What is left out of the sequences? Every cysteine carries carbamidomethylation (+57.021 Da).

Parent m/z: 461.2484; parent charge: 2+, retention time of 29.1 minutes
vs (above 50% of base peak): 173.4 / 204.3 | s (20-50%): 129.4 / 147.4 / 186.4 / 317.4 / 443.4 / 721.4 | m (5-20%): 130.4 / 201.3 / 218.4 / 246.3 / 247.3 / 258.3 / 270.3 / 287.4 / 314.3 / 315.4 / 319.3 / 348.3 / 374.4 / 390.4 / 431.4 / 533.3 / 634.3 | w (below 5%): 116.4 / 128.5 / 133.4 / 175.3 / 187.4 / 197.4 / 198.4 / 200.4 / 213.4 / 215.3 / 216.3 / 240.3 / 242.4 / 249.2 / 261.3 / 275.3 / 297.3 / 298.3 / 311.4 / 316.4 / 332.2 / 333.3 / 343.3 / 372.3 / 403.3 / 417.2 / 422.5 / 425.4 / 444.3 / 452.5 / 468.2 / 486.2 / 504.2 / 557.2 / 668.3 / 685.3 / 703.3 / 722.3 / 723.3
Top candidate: SLSTE(me)ATAK
Chance of being right: 0.90
Modified residues: methylation on E5
Calculated monoisotopic mass: 920.4815 Da
Error: +0.8 ppm
Backbone bonds with an ion: 6 of 8
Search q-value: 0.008
Order taken from the database: S1-L2, T4-E5
Marked peaks:
* 147.4 = y1
* 173.4 = a2
* 201.3 = b2
* 218.4 = y2
* 258.3 = y5-H2O²⁺
* 270.3 = b3-H2O
* 319.3 = y3
* 390.4 = y4
* 634.3 = y6
* 721.4 = y7
* 722.3 = y7 isotope

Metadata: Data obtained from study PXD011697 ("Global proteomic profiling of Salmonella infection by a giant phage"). The material is from Salmonella phage SPN3US. The sample: material: cells; medium: M9CA medium with glucose. Peptides were produced with trypsin as the protease. The data come from Orbitrap Fusion Lumos. Fragment tolerance: 0.5 m/z.